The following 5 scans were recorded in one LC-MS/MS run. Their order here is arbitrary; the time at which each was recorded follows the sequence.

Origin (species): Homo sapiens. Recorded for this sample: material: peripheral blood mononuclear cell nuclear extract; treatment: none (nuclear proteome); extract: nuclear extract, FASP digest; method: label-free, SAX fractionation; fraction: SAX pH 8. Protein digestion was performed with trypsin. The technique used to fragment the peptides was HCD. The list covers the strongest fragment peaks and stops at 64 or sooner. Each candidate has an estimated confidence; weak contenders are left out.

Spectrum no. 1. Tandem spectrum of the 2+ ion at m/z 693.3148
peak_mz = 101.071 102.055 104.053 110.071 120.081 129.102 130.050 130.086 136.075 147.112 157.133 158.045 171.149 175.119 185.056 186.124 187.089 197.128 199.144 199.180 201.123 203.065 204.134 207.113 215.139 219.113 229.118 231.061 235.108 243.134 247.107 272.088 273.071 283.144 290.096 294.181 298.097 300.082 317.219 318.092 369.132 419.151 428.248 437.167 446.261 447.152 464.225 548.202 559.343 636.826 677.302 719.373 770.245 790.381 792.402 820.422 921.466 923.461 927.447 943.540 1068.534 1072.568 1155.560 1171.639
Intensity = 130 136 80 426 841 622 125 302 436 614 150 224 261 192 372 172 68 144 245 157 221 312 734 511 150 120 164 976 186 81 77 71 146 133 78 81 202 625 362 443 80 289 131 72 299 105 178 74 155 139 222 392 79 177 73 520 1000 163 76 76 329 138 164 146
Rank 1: N(+0.98)DSFTTC(+57.02)IELGK, very high, 99%
Interpreted peaks: 147.112 is y1+ +K; 204.134 is y2+ +G; 317.219 is y3+ +L; 446.261 is y4+ +E; 559.343 is y5+ +I; 719.373 is y6+ +C(+57.02); 820.422 is y7+ +T; 921.466 is y8+ +T; 1068.534 is y9+ +F; 1155.560 is y10+ +S; 231.061 is b2+ +N(+0.98)D; 318.092 is b3+ +S; 129.102 is y1-H2O+; 130.086 is y1-NH3+; 186.124 is y2-H2O+; 428.248 is y4-H2O+; 300.082 is b3-H2O+; 447.152 is b4-H2O+; 548.202 is b5-H2O+; 203.065 is a2+; 290.096 is a3+; 207.113 is internal SF-CO; 215.139 is internal IE-CO; 235.108 is internal SF; 243.134 is internal IE; 102.055 is immonium E; 120.081 is immonium F
RT (min): 184.0

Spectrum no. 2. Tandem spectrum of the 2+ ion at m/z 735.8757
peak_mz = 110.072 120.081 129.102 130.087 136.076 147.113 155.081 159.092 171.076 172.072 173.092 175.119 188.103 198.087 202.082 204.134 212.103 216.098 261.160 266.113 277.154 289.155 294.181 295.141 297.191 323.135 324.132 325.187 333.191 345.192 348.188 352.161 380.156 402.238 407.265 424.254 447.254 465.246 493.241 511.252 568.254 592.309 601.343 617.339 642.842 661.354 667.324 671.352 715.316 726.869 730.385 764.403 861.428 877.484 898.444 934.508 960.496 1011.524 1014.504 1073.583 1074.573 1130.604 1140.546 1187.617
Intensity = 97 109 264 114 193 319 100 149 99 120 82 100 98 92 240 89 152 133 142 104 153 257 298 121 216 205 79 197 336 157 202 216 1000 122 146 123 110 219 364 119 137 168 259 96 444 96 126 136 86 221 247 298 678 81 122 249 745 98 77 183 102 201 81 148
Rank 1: EGPGGLVMEGHLFK, very high, 99%
Interpreted peaks: 147.113 is y1+ +K; 294.181 is y2+ +F; 407.265 is y3+ +L; 601.343 is y5+ +GH; 730.385 is y6+ +E; 861.428 is y7+ +M; 960.496 is y8+ +V; 1073.583 is y9+ +L; 1130.604 is y10+ +G; 1187.617 is y11+ +G; 642.842 is y12++ +P; 671.352 is y13++ +G; 511.252 is b6+; 129.102 is y1-H2O+; 130.087 is y1-NH3+; 277.154 is y2-NH3+; 266.113 is b3-H2O+; 323.135 is b4-H2O+; 380.156 is b5-H2O+; 493.241 is b6-H2O+; 592.309 is b7-H2O+; 726.869 is precursor-H2O++; 155.081 is internal GP; 212.103 is internal GPG; 261.160 is internal LF; 324.132 is internal EGH; 325.187 is internal PGGL; 424.254 is internal PGGLV; 110.072 is immonium H; 120.081 is immonium F
RT (min): 179.1

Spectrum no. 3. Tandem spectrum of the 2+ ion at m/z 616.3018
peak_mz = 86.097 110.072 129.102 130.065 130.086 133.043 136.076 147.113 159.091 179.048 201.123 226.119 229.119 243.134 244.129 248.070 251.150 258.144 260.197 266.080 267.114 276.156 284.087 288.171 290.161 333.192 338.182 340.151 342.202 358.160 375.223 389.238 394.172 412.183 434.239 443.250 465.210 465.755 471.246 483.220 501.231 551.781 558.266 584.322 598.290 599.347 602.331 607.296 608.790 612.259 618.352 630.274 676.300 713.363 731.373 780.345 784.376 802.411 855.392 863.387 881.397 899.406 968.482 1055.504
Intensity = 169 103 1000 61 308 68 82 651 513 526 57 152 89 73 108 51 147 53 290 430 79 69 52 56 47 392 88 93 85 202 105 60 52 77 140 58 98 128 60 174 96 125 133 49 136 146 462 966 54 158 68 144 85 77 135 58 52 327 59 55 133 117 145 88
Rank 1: EGDKAEPATWK, very high, 99%
Interpreted peaks: 147.113 is y1+ +K; 333.192 is y2+ +W; 434.239 is y3+ +T; 602.331 is y5+ +PA; 731.373 is y6+ +E; 802.411 is y7+ +A; 465.755 is y8++ +K; 551.781 is y10++ +GD; 501.231 is b5+; 630.274 is b6+ +E; 899.406 is b9+ +PAT; 129.102 is y1-H2O+; 130.086 is y1-NH3+; 584.322 is y5-H2O+; 713.363 is y6-H2O+; 284.087 is b3-H2O+; 412.183 is b4-H2O+; 483.220 is b5-H2O+; 612.259 is b6-H2O+; 780.345 is b8-H2O+; 881.397 is b9-H2O+; 607.296 is precursor-H2O++; 244.129 is internal DK; 159.091 is immonium W
RT (min): 27.2

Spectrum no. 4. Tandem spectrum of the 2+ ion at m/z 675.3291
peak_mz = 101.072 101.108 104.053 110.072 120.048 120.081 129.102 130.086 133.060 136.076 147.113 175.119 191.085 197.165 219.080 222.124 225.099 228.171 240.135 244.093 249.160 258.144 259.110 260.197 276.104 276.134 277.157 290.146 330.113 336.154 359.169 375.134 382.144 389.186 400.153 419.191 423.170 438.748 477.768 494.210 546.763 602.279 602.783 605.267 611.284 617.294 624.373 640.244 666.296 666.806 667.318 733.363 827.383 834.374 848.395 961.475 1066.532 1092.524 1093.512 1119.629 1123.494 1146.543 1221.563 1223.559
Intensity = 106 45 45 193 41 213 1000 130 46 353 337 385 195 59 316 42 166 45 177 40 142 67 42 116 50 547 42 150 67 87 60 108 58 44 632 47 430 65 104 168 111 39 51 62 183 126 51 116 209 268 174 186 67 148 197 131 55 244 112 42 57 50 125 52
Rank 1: KEMIDKWEDR, very high, 99%
Interpreted peaks: 175.119 is y1+ +R; 290.146 is y2+ +D; 419.191 is y3+ +E; 605.267 is y4+ +W; 733.363 is y5+ +K; 848.395 is y6+ +D; 961.475 is y7+ +I; 1092.524 is y8+ +M; 546.763 is y8++; 1221.563 is y9+ +E; 611.284 is y9++; 258.144 is b2+ +KE; 389.186 is b3+ +M; 617.294 is b5+ +ID; 602.279 is y9-H2O++; 240.135 is b2-H2O+; 101.108 is a1+; 666.806 is precursor-NH3++; 104.053 is immonium M; 602.783 is y9-H2O++ iso1
RT (min): 51.0

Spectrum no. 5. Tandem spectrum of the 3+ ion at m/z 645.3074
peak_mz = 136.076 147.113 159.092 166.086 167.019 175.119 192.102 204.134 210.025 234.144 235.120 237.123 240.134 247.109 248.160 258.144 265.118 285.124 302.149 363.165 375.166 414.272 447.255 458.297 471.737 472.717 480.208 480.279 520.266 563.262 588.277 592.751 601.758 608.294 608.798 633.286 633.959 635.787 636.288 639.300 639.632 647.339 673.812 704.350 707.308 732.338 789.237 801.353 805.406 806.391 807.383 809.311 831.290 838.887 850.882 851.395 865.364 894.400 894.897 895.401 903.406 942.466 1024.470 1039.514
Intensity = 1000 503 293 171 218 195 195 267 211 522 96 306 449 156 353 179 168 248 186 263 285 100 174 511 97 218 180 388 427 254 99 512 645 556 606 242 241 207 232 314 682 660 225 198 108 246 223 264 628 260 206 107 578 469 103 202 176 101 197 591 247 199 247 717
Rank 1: KESGWSGYPHTQENVSK, very high, 99%
Interpreted peaks: 147.113 is y1+ +K; 234.144 is y2+ +S; 447.255 is y4+ +NV; 704.350 is y6+ +QE; 805.406 is y7+ +T; 942.466 is y8+ +H; 471.737 is y8++; 1039.514 is y9+ +P; 520.266 is y9++; 673.812 is y12++ +SGY; 838.887 is y15++ +SGW; 903.406 is y16++ +E; 258.144 is b2+ +KE; 588.277 is b5+ +SGW; 732.338 is b7+ +SG; 895.401 is b8+ +Y; 801.353 is b14++; 850.882 is b15++ +V; 894.400 is b16++ +S; 894.897 is y16-NH3++; 240.134 is b2-H2O+; 639.300 is precursor-H2O+++; 639.632 is precursor-NH3+++; 235.120 is internal PH; 707.308 is internal PHTQEN; 136.076 is immonium Y; 159.092 is immonium W
RT (min): 49.3